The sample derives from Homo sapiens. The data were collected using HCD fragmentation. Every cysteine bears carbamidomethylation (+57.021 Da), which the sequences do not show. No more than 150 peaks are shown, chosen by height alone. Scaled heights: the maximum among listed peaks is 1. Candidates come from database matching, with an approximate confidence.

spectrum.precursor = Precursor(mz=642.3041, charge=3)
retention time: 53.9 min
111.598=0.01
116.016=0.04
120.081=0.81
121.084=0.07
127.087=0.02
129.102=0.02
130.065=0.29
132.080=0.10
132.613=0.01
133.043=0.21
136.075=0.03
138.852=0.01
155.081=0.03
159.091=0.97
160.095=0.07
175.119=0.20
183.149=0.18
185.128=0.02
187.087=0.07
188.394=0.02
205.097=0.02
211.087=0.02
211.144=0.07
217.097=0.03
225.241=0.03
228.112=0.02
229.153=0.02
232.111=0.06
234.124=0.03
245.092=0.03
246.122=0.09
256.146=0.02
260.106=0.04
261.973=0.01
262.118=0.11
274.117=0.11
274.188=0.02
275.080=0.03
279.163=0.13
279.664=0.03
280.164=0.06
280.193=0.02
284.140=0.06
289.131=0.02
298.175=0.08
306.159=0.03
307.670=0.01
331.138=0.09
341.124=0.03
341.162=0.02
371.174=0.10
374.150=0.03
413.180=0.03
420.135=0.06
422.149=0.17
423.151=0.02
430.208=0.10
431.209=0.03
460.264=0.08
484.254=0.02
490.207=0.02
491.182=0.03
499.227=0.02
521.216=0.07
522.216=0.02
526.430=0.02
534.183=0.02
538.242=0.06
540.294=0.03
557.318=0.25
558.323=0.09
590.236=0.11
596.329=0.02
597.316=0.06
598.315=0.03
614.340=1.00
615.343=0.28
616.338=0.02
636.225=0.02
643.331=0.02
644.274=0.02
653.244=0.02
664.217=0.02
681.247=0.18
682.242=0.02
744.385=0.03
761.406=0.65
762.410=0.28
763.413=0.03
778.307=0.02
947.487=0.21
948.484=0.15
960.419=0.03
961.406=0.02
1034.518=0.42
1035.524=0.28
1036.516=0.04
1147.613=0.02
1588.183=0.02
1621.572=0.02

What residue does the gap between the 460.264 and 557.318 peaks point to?
The gap amounts to 97.054; the matching residue is proline (P) at residue mass 97.053.

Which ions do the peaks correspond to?
m/z 175.119: y(1) +R
m/z 274.188: y(2) +V
m/z 460.264: y(3) +W
m/z 557.318: y(4) +P
m/z 279.163: y(4)++
m/z 614.340: y(5) +G
m/z 307.670: y(5)++
m/z 761.406: y(6) +F
m/z 947.487: y(7) +W
m/z 1034.518: y(8) +S
m/z 1147.613: y(9) +L
m/z 262.118: b(2) +FN
m/z 422.149: b(3) +C
m/z 521.216: b(4) +V
m/z 681.247: b(5) +C
m/z 778.307: b(6) +P
m/z 540.294: y(4)-NH3
m/z 597.316: y(5)-NH3
m/z 744.385: y(6)-NH3
m/z 245.092: b(2)-NH3
m/z 664.217: b(5)-NH3
m/z 234.124: a(2)
m/z 127.087: internal GP-CO
m/z 155.081: internal GP
m/z 183.149: internal PL-CO
m/z 205.097: internal FG
m/z 211.144: internal PL
m/z 232.111: internal CV-CO
m/z 246.122: internal SW-CO
m/z 256.146: internal PW-CO
m/z 260.106: internal CV
m/z 274.117: internal SW
m/z 275.080: internal NC
m/z 280.164: internal PLS-H2O
m/z 284.140: internal PW
m/z 298.175: internal PLS
m/z 341.162: internal GPW
m/z 371.174: internal CPL
m/z 374.150: internal NCV
m/z 420.135: internal CVC
m/z 484.254: internal PLSW
m/z 534.183: internal NCVC
m/z 120.081: F immonium
m/z 133.043: C(cam) immonium
m/z 159.091: W immonium
m/z 121.084: F immonium 13C
m/z 160.095: W immonium 13C
m/z 279.664: y(4)++ 13C
m/z 423.151: b(3) 13C
m/z 522.216: b(4) 13C
m/z 558.323: y(4) 13C
m/z 598.315: y(5)-NH3 13C
m/z 615.343: y(5) 13C
m/z 762.410: y(6) 13C
m/z 763.413: y(6) 13C2
m/z 948.484: y(7) 13C
m/z 1035.524: y(8) 13C

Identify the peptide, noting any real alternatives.
FNCVCPLSWFGPWVR, probability 99%

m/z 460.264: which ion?
The signal at m/z 460.264 corresponds to y(3), namely the last 3 residues (WVR), charge 1+.